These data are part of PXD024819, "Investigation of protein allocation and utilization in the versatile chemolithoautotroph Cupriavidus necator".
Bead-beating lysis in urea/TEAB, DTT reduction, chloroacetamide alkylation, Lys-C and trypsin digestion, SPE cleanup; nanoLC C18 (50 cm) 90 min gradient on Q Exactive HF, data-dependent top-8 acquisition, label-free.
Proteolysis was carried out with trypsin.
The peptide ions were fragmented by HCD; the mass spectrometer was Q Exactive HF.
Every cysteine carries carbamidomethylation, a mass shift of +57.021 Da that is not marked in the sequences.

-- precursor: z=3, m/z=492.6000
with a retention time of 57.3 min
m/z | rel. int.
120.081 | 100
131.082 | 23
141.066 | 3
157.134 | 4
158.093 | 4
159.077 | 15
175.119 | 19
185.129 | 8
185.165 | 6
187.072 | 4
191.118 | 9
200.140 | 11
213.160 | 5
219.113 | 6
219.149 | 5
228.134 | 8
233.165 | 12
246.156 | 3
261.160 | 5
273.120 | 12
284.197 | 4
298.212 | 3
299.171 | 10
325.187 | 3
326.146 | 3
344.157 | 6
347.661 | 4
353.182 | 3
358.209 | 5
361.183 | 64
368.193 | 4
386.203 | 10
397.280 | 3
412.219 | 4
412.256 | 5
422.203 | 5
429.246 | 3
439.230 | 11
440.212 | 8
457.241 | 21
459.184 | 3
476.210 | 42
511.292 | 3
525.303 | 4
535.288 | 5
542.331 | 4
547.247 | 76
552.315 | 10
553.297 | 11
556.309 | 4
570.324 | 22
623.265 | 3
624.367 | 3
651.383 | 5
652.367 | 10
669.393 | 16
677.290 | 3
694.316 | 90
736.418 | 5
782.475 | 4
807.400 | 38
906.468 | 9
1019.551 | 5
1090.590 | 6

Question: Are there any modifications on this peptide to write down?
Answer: No.

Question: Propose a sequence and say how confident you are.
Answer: SANIALVLFADGER
Est. probability: 0.99

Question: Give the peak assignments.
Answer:
175.119	y1
361.183	y3
476.210	y4
547.247	y5
694.316	y6
347.661	y6^2
807.400	y7
906.468	y8
1019.551	y9
1090.590	y10
159.077	b2
273.120	b3
386.203	b4
457.241	b5
570.324	b6
669.393	b7
782.475	b8
158.093	y1-NH3
344.157	y3-NH3
459.184	y4-NH3
677.290	y6-NH3
141.066	b2-H2O
368.193	b4-H2O
439.230	b5-H2O
440.212	b5-NH3
552.315	b6-H2O
553.297	b6-NH3
651.383	b7-H2O
652.367	b7-NH3
131.082	a2
358.209	a4
429.246	a5
542.331	a6
157.134	int(IA-CO)
185.129	int(IA)
185.165	int(LV-CO)
187.072	int(AD)
191.118	int(FA-CO)
200.140	int(NI-CO)
213.160	int(LV)
219.113	int(FA)
228.134	int(NI)
233.165	int(LF-CO)
261.160	int(LF)
284.197	int(ALV)
298.212	int(IAL)
299.171	int(ANI)
397.280	int(IALV)
412.256	int(NIAL)
120.081	imm F